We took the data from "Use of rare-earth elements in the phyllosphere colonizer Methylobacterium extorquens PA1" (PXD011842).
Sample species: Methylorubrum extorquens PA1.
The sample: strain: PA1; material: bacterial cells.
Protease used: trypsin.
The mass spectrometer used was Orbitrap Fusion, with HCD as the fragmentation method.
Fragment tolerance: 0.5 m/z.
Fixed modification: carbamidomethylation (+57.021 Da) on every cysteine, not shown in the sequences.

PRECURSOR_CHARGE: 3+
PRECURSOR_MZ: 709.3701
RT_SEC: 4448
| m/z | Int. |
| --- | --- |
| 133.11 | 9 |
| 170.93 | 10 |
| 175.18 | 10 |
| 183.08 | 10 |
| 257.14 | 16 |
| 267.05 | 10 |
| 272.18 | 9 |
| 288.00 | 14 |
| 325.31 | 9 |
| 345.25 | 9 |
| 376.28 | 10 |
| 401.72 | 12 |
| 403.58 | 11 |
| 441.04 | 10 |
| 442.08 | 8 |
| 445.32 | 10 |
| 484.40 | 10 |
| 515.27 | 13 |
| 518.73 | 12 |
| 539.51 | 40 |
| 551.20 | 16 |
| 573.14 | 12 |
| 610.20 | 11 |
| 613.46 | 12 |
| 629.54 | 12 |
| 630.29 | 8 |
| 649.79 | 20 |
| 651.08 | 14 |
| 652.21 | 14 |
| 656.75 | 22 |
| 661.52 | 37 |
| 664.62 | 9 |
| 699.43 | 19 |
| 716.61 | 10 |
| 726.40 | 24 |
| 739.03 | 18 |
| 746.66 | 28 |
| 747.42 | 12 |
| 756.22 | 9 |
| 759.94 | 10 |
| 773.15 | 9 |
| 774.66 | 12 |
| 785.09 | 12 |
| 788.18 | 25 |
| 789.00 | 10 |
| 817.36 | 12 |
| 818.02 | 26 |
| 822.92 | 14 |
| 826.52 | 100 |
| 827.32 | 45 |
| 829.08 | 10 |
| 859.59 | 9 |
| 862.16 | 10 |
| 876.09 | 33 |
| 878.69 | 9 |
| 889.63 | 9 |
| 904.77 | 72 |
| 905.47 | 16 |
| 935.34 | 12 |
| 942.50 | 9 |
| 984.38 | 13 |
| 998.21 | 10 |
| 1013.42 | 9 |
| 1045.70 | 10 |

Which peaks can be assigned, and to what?
y(1) 175.18
y(2) 272.18
b(4) 376.28
y(10)++ 539.51
y(12)++ 661.52
y(14)++ 746.66
y(15)++ 826.52
y(16)++ 876.09
y(17)++ 904.77
y(18)++ 984.38
y(19)++ 1013.42

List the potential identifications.
TGCGVCGIEDLAALPIARPR, 99%

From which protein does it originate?
Sulfur carrier protein FdhD (fdhD, A0A2N9ANY1), residues 132 to 151.

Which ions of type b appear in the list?
b4.

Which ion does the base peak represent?
Peak at m/z 826.52, assigned y(15)++: the last 15 residues (CGIEDLAALPIARPR), charge 2+.

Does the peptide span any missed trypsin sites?
Zero missed sites.